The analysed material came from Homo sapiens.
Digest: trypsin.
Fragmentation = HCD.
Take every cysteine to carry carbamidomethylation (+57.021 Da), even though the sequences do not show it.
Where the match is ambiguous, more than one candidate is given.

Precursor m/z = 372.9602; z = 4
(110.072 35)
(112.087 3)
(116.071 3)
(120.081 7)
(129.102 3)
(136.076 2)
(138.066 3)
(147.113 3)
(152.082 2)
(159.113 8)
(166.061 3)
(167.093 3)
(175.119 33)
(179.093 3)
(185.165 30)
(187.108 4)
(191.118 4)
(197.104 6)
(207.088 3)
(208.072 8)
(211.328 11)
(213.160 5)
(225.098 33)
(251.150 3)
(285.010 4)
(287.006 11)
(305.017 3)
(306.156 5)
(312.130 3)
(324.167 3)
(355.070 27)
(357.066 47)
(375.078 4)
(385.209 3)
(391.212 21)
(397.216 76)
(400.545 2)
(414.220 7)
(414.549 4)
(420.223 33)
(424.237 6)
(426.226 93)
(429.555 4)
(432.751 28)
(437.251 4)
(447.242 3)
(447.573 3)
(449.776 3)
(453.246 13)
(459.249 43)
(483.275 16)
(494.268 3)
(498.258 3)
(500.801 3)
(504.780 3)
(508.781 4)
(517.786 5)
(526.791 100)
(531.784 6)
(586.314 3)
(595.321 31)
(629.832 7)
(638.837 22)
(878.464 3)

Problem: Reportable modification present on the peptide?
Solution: No modification to report.

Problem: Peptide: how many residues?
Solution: The peptide has 12 residues.

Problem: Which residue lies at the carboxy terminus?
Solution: That is arginine (R).

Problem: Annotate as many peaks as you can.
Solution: [(110.07, "imm. H"), (112.09, "imm. R-NH3"), (159.11, "internal VS-CO"), (175.12, "y1"), (185.17, "a2"), (187.11, "internal VS"), (197.10, "internal SH-CO"), (207.09, "internal SH-H2O"), (213.16, "b2"), (225.10, "internal SH"), (306.16, "internal VSH-H2O"), (312.13, "internal SHS"), (324.17, "internal VSH"), (397.22, "y9(3+)"), (424.24, "y6-NH3(2+)"), (426.23, "y10(3+)"), (432.75, "y6(2+)"), (437.25, "b4"), (459.25, "y11(3+)"), (483.28, "y7(2+)"), (498.26, "y3"), (517.79, "y8-H2O(2+)"), (526.79, "y8(2+)"), (586.31, "y9-H2O(2+)"), (595.32, "y9(2+)"), (629.83, "y10-H2O(2+)"), (638.84, "y10(2+)")]

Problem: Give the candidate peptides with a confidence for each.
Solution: LVSHSTPIRWHR (confident, 99%)

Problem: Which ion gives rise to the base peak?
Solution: The peak at m/z 526.791 is assigned to y8(2+), which represents the last 8 residues (STPIRWHR), charge 2+.

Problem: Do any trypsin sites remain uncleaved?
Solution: After R9; 1 in total.

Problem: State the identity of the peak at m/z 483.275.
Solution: m/z 483.275 is due to y7(2+), that is, the last 7 residues (TPIRWHR), charge 2+.

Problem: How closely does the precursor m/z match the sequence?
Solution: Computed m/z 372.9600, giving +0.5 ppm error.